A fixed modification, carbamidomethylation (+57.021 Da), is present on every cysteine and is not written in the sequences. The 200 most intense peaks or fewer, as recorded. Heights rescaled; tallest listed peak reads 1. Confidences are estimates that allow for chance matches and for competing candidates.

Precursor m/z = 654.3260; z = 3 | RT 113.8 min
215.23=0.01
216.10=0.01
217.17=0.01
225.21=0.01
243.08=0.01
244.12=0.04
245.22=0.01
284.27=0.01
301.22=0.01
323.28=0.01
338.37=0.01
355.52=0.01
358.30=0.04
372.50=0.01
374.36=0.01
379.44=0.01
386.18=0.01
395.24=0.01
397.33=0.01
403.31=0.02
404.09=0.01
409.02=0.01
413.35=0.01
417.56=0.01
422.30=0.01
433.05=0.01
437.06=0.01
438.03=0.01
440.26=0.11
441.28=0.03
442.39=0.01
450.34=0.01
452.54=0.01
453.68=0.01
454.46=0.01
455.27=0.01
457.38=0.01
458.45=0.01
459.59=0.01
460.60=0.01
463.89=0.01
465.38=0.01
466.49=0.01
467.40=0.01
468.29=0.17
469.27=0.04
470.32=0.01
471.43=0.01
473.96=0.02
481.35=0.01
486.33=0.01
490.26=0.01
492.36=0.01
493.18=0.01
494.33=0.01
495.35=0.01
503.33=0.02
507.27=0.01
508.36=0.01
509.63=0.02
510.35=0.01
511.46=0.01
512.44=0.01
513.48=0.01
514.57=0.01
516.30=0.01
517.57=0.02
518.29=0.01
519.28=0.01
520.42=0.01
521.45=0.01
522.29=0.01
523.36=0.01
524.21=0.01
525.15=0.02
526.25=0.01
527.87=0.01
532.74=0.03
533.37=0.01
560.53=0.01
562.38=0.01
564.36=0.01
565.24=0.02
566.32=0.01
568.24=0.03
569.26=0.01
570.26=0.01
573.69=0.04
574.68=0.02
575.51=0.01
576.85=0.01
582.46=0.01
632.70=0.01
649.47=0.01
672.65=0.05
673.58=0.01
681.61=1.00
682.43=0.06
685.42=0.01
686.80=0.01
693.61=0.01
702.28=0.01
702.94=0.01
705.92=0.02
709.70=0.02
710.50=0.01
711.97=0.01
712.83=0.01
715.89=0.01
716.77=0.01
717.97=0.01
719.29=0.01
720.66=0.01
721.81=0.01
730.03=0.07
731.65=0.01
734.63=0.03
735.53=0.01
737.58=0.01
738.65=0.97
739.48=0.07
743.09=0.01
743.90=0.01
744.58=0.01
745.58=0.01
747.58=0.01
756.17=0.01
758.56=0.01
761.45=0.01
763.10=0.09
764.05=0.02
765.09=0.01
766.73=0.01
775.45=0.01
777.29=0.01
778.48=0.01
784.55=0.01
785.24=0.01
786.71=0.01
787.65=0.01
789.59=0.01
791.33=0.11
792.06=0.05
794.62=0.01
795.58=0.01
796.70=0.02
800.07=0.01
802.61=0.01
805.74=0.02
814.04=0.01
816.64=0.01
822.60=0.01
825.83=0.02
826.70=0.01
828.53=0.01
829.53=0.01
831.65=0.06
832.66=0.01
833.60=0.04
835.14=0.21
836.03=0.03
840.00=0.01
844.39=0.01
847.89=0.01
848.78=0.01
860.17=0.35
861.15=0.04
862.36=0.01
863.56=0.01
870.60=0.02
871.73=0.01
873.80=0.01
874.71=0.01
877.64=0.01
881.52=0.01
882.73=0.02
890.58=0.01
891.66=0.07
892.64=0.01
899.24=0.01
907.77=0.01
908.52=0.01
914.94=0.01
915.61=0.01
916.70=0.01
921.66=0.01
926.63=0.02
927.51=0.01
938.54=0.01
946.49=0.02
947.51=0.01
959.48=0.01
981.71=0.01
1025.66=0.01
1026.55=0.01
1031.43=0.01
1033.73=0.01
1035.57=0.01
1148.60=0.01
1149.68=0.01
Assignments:
503.33 y5
532.74 y9^2
681.61 y12^2
738.65 y13^2
831.65 y14^2
860.17 y15^2
468.29 b4-H2O
440.26 b8-H2O^2
469.27 b4-H2O M+1
Proposed sequence: ELGWNPTVRFEEEGLGK
Probability correct: 90%
PTMs: none
Precursor mass error: -6.6 ppm
Explained intensity: 52%
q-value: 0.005
Precursor neutral mass: 1959.956 Da

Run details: The sample: organism: Bdellovibrio bacteriovorus; material: cells; extract: sucrose gradient top fraction (soluble cytosolic proteins); method: LTQ Orbitrap Velos, CID, 120 min stepped gradient. Proteolysis: trypsin. Fragmentation technique: CID. MS2 resolution: low (0.5 m/z tolerance).